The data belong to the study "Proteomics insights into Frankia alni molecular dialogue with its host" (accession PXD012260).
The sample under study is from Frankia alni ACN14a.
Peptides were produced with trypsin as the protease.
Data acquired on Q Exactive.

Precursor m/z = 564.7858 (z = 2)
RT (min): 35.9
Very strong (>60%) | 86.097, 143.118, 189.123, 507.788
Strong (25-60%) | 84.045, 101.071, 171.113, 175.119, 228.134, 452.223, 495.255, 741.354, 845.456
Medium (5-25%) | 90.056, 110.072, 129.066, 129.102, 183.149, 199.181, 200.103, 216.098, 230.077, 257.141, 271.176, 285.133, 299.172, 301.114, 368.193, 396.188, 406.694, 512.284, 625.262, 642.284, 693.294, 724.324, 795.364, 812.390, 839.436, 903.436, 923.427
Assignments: [(90.06, "y1+"), (189.12, "y2+"), (171.11, "b2+"), (228.13, "b3+"), (299.17, "b4+"), (512.28, "b6+"), (741.35, "b8+"), (812.39, "b9+"), (396.19, "b5-NH3+"), (495.26, "b6-NH3+"), (724.32, "b8-NH3+"), (795.36, "b9-NH3+"), (923.43, "b10-NH3+"), (143.12, "a2+"), (271.18, "a4+"), (129.07, "int. GA"), (200.10, "int. AQ"), (230.08, "int. DN"), (301.11, "int. DNA"), (84.05, "Q-NH3 immonium"), (86.10, "L/I immonium"), (101.07, "Q immonium")]
Proposed sequence: GLGANVDNAQVA
Chance of being right: 0.99
Not ruled out: none close
Modified residues: none | Formula: C46H77N15O18 | Error: -0.0 ppm | Intensity explained: 63% | Bond coverage: 8 of 11 | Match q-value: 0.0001 | Observed mass: 1127.557 Da